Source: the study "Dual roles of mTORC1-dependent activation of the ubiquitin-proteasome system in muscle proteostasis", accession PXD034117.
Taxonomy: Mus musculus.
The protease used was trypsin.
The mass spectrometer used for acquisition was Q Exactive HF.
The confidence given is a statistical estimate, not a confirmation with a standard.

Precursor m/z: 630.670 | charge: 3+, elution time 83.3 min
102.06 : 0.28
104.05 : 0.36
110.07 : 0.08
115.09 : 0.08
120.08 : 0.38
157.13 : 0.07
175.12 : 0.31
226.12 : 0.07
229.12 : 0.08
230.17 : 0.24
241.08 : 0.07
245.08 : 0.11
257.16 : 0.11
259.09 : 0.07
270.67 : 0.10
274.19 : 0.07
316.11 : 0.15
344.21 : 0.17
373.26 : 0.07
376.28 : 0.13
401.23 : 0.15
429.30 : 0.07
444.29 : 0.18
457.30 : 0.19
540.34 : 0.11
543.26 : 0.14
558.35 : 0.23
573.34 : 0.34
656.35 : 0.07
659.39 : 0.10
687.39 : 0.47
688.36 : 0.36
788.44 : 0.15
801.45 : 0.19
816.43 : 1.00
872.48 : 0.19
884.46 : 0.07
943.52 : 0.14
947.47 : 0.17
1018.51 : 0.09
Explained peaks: b5 = 816.43, b4 = 687.39, y6 = 688.36, imm M = 104.05, y5 = 573.34, y1 = 175.12, imm E = 102.06, whole tag = 230.17, b3 = 558.35, y8 = 872.48, b2 = 457.30, y7 = 801.45, y4 = 444.29, b1 = 344.21, b6 = 947.47, int(DEA) = 316.11, y7 2+ = 401.23, a5 = 788.44, y9 = 943.52, int(DE) = 245.08, y2-NH3 = 257.16, b3-H2O = 540.34, a4 = 659.39, b7 = 1018.51, int(LD) = 229.12, int(EE) = 259.09, y2 = 274.19, a2 = 429.30, int(EE-H2O) = 241.08, y3 = 373.26
Putative IDs: {"[+229.1629]-NLTEEMAALDEAVVR": 0.99}
PTMs: a TMT 6/10/11-plex tag on the N-terminus
Formula: C77[13C]4H137N20[15N]O28S
Organism: Mus musculus
Precursor neutral mass: 1888.988 Da
Order not fixed by the main ion series: none